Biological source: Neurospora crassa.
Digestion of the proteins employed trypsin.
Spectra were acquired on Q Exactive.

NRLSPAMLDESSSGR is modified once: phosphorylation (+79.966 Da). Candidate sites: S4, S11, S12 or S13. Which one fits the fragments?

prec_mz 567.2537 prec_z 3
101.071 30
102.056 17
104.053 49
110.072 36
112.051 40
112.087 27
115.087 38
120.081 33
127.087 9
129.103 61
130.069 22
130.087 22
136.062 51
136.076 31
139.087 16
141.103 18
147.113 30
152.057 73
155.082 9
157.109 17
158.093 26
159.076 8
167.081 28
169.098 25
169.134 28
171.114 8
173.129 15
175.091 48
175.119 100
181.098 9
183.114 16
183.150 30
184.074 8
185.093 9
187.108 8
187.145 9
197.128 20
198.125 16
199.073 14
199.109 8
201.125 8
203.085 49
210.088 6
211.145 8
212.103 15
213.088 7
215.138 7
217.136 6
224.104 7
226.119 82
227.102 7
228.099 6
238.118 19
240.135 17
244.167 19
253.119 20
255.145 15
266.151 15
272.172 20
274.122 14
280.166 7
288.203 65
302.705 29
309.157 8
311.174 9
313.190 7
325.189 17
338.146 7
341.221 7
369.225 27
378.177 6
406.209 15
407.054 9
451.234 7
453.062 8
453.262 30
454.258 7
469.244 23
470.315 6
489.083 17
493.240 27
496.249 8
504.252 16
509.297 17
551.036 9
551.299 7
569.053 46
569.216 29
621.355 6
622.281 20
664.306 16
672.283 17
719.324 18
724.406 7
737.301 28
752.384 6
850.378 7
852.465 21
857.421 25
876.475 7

The peptide is NRLS[+79.9663]PAMLDESSSGR; the site is S4. Take y5 at 493.240, y6 at 622.281 and y7 at 737.301: this evidence fits S4 and not S11. The assignment to S4 agrees with y5 at 493.240, y6 at 622.281 and y7 at 737.301, while the assignment to S12 does not. Putting the modification on S4 matches y5 at 493.240, y6 at 622.281 and y7 at 737.301; putting it on S13 does not.

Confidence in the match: 0.99
Fragment annotation:
| m/z | ion |
|---|---|
| 175.119 | y1 |
| 406.209 | y4 |
| 493.240 | y5 |
| 622.281 | y6 |
| 737.301 | y7 |
| 719.324 | b6 |
| 850.378 | b7 |
| 157.109 | y1-18 |
| 158.093 | y1-17 |
| 238.118 | y5-18(2+) |
| 453.262 | b4-98 |
| 621.355 | b6-98 |
| 311.174 | b6-98(2+) |
| 752.384 | b7-98 |
| 102.056 | imm E |
| 104.053 | imm M |
| 112.087 | imm R-17 |